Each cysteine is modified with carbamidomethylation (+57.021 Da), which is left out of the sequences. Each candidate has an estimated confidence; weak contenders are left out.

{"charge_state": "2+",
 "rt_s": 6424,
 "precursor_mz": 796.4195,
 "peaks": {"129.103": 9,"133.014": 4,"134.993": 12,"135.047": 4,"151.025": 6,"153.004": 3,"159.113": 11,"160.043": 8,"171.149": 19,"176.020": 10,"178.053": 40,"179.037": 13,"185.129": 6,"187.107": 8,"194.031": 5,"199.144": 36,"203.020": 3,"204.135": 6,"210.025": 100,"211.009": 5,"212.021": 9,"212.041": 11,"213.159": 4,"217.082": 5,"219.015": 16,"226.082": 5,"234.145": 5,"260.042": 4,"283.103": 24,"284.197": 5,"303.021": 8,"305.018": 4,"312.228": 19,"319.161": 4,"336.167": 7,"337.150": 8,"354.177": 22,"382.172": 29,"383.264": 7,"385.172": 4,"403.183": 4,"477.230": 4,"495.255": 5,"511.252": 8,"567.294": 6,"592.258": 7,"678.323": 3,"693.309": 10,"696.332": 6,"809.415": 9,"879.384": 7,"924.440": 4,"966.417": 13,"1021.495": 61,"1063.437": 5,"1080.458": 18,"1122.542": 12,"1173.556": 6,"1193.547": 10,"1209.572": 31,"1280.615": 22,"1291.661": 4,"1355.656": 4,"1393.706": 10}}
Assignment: VVLASTPDLESGFTR (confidence 99%)
Chemical formula: C70H114N18O24; Explained intensity: 33%; Bond coverage: 9 of 14; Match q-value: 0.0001
Marked peaks: 171.149 a2, 199.144 b2, 284.197 internal VLA, 312.228 b3, 383.264 b4, 511.252 y9++, 567.294 y5, 678.323 y6-H2O, 696.332 y6, 809.415 y7, 924.440 y8, 1021.495 y9, 1122.542 y10, 1209.572 y11, 1280.615 y12, 1393.706 y13

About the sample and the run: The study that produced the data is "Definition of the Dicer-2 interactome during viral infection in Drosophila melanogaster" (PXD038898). Species: Drosophila melanogaster. The enzyme used for digestion was trypsin. Instrument used: Q Exactive.